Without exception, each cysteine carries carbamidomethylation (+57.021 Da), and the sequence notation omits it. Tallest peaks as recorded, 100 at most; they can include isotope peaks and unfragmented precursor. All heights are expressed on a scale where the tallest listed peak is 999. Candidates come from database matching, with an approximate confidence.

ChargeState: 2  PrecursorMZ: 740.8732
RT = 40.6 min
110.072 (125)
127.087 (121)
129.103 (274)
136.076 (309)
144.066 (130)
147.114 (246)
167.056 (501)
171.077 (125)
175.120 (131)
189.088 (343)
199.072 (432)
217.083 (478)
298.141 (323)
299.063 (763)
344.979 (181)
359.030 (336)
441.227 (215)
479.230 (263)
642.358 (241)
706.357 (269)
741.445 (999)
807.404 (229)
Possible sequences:
  DTVSTGLTGAVNM(+15.99)AK (0.90)
Mods: oxidation on M13
Elemental formula: C60H105N17O24S
Matched intensity: 44%
Cleavages seen: 5 of 14
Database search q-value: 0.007
Protein match: Perilipin-4 (PLIN4, A0A3Q2LFC7)
Ions assigned: y1-H2O = 129.103, y1 = 147.114, a2 = 189.088, b2-H2O = 199.072, b2 = 217.083, b3-H2O = 298.141, y4 = 479.230, y7-CH4SO = 642.358, y7 = 706.357, y8 = 807.404

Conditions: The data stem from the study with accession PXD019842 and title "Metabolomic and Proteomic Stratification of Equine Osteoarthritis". In terms of species, the sample is from Equus caballus. The sample: material: synovial fluid; extract: ProteoMiner depleted. Proteolytic enzyme: trypsin. MS instrument: Q Exactive.